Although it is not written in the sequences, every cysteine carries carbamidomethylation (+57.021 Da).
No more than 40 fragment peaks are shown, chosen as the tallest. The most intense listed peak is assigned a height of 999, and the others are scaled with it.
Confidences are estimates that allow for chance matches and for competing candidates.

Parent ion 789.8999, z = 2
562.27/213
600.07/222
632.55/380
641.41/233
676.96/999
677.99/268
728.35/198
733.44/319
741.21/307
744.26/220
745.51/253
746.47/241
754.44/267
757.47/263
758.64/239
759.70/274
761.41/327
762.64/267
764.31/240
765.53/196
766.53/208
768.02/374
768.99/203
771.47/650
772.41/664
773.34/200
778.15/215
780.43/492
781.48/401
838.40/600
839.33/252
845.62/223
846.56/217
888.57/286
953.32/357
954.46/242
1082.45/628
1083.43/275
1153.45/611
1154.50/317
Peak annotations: y4 at 562.27, y6 at 838.40, y7 at 953.32, y8 at 1082.45, y9 at 1153.45, y10(2+) at 641.41, y11(2+) at 676.96, y12(2+) at 733.44, b7 at 741.21, b8 at 888.57, y6 iso1 at 839.33, y7 iso1 at 954.46, y8 iso1 at 1083.43, y9 iso1 at 1154.50
Sequence: LLAQAEDFEQMKR (99%)
Modifications: none
Calculated monoisotopic mass: 1577.7872 Da
Precursor mass error: -1.2 ppm
Bonds covered: 9 of 12
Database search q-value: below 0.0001

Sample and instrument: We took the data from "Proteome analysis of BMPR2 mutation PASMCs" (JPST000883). organism=Mus musculus. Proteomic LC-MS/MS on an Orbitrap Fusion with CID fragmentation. The sample: material: pulmonary artery smooth muscle cells; treatment: hypoxia. enzyme=trypsin. The experiment used Orbitrap Fusion ETD as its mass spectrometer. Low-resolution MS/MS; allow 0.5 m/z on fragment masses.